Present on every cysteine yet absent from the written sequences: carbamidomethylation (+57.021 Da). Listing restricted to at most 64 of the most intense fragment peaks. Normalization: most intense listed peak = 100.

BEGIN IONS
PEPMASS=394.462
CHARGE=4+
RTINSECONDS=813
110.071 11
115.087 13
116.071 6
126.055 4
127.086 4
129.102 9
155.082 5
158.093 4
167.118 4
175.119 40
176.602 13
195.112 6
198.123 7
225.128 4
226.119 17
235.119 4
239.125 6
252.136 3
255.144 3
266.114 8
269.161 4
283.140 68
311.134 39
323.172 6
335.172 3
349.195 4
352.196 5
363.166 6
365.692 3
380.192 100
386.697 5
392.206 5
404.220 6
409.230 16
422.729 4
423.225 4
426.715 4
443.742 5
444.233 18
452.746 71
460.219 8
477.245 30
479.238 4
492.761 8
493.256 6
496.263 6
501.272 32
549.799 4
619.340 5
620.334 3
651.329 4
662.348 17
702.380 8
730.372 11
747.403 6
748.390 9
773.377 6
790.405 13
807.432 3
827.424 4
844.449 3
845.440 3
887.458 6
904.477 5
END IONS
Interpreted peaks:
| m/z | ion |
|---|---|
| 110.071 | imm H |
| 127.086 | internal-GP-CO |
| 155.082 | internal-GP |
| 158.093 | y1-NH3 |
| 167.118 | internal-PP-CO |
| 175.119 | y1 |
| 195.112 | internal-PP |
| 198.123 | a2 |
| 226.119 | b2 |
| 235.119 | internal-PH |
| 252.136 | internal-GPP |
| 255.144 | a3 |
| 266.114 | b3-NH3 |
| 283.140 | b3 |
| 323.172 | internal-PPQ |
| 352.196 | a4 |
| 363.166 | b4-NH3 |
| 380.192 | b4 |
| 392.206 | y3-NH3 |
| 404.220 | y7++ |
| 409.230 | y3 |
| 444.233 | y8-NH3++ |
| 452.746 | y8++ |
| 460.219 | b5-NH3 |
| 477.245 | b5 |
| 492.761 | y9-NH3++ |
| 496.263 | internal-PQGGR |
| 501.272 | y9++ |
| 549.799 | y10++ |
| 662.348 | y6-NH3 |
| 790.405 | y7-NH3 |
| 807.432 | y7 |
| 887.458 | y8-NH3 |
| 904.477 | y8 |
Sequence: PQGPPPPPQGGRPHR
Conf.: near certain, 99%
PTMs: none; Formula: C69H107N25O18; Calculated mass: 1573.8226 Da; Explained intensity: 73%; Neutral mass: 1573.819 Da

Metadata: Recorded for this sample: run type: standard. The fragmentation method was HCD. The sample consists of synthetic peptides.